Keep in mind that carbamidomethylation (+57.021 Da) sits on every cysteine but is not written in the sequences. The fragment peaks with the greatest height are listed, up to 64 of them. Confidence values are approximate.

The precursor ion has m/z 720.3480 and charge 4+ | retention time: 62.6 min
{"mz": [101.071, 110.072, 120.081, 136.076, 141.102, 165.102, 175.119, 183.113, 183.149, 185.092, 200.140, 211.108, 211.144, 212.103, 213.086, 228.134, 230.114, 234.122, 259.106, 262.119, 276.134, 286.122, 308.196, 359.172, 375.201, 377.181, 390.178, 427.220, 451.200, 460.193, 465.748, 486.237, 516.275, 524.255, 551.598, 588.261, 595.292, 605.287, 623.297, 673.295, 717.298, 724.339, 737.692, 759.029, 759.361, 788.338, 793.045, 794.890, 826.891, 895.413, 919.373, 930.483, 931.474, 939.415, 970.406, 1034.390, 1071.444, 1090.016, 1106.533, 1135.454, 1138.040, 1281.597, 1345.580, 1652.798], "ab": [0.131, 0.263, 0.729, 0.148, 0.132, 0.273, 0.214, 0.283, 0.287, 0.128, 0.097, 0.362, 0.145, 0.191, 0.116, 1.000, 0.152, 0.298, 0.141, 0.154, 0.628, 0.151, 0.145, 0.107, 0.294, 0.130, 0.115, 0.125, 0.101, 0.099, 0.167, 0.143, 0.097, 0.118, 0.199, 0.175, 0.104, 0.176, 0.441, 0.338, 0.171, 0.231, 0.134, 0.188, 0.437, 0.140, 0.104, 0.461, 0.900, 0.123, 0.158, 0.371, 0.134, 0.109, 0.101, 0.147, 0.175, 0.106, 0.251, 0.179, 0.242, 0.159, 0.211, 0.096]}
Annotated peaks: 175.119 y(1) +R; 451.200 y(3) +M(ox)E; 588.261 y(4) +H; 717.298 y(5) +E; 788.338 y(6) +A; 919.373 y(7) +M; 460.193 y(7)^2+; 1034.390 y(8) +D; 1135.454 y(9) +T; 1345.580 y(11) +PI; 673.295 y(11)^2+; 1652.798 y(14) +PPI; 826.891 y(14)^2+; 551.598 y(14)^3+; 895.413 y(15)^2+ +H; 1138.040 y(20)^2+; 759.029 y(20)^3+; 228.134 b(2) +IN; 375.201 b(3) +F; 524.255 y(4)-64; 286.122 y(4)-17^2+; 724.339 y(6)-64; 970.406 y(8)-64; 1281.597 y(11)-64; 794.890 y(14)-64^2+; 211.108 b(2)-17; 486.237 b(4)-17; 605.287 b(11)-17^2+; 200.140 a(2); 183.149 internal PI-28; 211.144 internal PI; 212.103 internal QT-18; 230.114 internal QT; 234.122 internal NF-28; 262.119 internal NF; 276.134 internal FQ; 308.196 internal PPI; 359.172 internal FQT-18; 377.181 internal FQT; 390.178 internal NFQ; 427.220 internal PITD; 623.297 internal PGMLSH; 101.071 imm Q; 110.072 imm H; 120.081 imm F; 759.361 y(20)^3+ 13C
Ranking:
* INFQTPGMLSHPPIPITDMAEHM(ox)ER, probability 99%
Mods: oxidation on M23; Matched intensity: 79%; Cleavages seen: 14 of 24; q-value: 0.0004; Residues whose order the peaks leave open: I1-N2, Q4-T5, P6-S10, P12-I14, P15-I16, M23-E24

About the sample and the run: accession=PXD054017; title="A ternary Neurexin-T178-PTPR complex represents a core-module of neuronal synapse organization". Organisms in this study: Mus musculus and Rattus norvegicus. Protease used: trypsin.